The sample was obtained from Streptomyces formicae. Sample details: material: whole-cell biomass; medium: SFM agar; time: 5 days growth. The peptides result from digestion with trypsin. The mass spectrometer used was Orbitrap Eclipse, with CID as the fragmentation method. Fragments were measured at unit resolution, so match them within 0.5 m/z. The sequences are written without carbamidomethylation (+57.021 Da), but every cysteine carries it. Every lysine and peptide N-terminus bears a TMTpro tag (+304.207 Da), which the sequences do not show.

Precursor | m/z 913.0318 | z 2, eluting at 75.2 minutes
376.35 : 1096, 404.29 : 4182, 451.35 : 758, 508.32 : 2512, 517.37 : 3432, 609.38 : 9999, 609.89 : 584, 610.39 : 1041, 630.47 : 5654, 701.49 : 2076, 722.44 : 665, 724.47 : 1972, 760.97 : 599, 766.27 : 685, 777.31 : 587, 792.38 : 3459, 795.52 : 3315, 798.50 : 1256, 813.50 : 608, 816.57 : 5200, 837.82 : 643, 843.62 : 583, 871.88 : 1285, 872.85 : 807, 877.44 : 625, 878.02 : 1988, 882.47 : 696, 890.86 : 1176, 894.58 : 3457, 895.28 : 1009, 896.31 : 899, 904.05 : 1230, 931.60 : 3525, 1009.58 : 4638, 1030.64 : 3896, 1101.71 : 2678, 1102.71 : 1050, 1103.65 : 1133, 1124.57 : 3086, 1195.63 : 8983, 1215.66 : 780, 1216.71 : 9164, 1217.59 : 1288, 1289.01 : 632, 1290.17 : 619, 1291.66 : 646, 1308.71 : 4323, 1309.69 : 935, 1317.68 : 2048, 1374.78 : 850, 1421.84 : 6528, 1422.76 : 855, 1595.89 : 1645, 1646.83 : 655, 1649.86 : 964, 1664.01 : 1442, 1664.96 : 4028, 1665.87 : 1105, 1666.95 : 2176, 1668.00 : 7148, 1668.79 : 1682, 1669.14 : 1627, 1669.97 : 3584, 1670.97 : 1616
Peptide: VLIADDVADTGK [very strong, 99%]
PTMs: only the fixed ones
Formula: C68[13C]14H139N15[15N]4O26
Theoretical neutral mass: 1824.0490 Da
Share of listed intensity explained: 68%
Cleavages seen: 11 of 11
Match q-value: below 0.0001
Precursor neutral mass: 1824.049 Da
Stretches of unproven order: none
Peaks accounted for: {"376.35": "a1", "404.29": "b1", "451.35": "y1", "508.32": "y2", "517.37": "b2", "609.38": "y3", "630.47": "b3", "701.49": "b4", "724.47": "y4", "795.52": "y5", "798.50": "b5-18", "816.57": "b5", "877.44": "y6-17", "894.58": "y6", "904.05": "precursor-18(2+)", "931.60": "b6", "1009.58": "y7", "1030.64": "b7", "1101.71": "b8", "1102.71": "b8+i", "1124.57": "y8", "1195.63": "y9", "1216.71": "b9", "1217.59": "b9+i", "1291.66": "y10-17", "1308.71": "y10", "1309.69": "y10+i", "1317.68": "b10", "1374.78": "b11", "1421.84": "y11", "1422.76": "y11+i"}